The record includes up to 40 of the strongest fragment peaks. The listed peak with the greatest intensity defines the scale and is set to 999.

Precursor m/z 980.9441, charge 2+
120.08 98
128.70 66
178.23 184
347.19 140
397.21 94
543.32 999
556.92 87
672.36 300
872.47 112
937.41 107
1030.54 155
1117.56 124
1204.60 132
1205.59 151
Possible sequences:
* SGFGSSSM(ox)SSSASIEPVAEK, probability 90%
Mods: oxidation on M8; Elemental formula: C80H129N21O34S; Calculated mass: 1959.8732 Da; Precursor mass error: +0.3 ppm; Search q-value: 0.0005; Precursor neutral mass: 1959.874 Da; Order not shown by the fragments: S1-M8, S11-A12, S13-I14, P16-V17, A18-K20
Fragment annotation: 120.08: F immonium | 347.19: y(3) | 543.32: y(5) | 672.36: y(6) | 872.47: y(8) | 1030.54: y(10) | 1117.56: y(11) | 1204.60: y(12)

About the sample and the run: Species in the dataset: Spodoptera frugiperda and Trichoplusia ni. Experimental condition: strain: High Five; material: cells; extract: tryptic peptides, high pH reversed-phase prefractionated; method: MaxQuant Andromeda peak list, HCD FTMS. Proteolysis: trypsin. Note that fragments of known charge are reported as if singly charged.